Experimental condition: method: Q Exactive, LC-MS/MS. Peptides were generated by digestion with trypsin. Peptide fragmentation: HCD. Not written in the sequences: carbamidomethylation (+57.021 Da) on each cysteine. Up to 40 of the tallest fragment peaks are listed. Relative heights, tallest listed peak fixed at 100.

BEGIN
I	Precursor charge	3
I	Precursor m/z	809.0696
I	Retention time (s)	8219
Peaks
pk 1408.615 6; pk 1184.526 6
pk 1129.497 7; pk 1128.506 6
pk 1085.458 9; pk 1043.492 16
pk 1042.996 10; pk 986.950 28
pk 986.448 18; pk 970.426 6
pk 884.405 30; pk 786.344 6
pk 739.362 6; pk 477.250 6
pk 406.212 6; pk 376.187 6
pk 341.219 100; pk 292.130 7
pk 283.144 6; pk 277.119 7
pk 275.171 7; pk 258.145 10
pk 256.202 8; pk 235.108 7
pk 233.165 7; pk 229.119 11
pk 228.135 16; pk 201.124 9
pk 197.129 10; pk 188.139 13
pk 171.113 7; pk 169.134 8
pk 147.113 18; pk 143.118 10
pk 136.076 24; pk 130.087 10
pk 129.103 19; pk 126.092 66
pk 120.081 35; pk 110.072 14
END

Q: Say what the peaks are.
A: {"341.219": "b(3)", "120.081": "immonium F", "884.405": "y(15)++", "986.950": "y(17)++ 13C", "136.076": "immonium Y", "129.103": "y(1)-H2O", "147.113": "y(1)", "986.448": "y(17)++", "1043.492": "y(18)++ 13C", "110.072": "immonium H", "130.087": "y(1)-NH3", "258.145": "y(2)-NH3", "197.129": "internal PV", "1042.996": "y(18)++", "1085.458": "y(9)", "169.134": "internal PV-CO", "275.171": "y(2)", "171.113": "b(3)++", "1184.526": "y(10)", "786.344": "y(13)++", "477.250": "y(4)", "406.212": "y(3)", "970.426": "y(8)", "1408.615": "y(12)"}

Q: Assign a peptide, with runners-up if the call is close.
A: [Acetyl]-LGKLGFPVYSHVDYSNEAMQK, 0.98

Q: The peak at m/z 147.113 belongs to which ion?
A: The signal at m/z 147.113 is annotated y(1): the last residue (K), charge 1+.

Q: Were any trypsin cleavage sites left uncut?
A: Number missed: 1, directly after K3.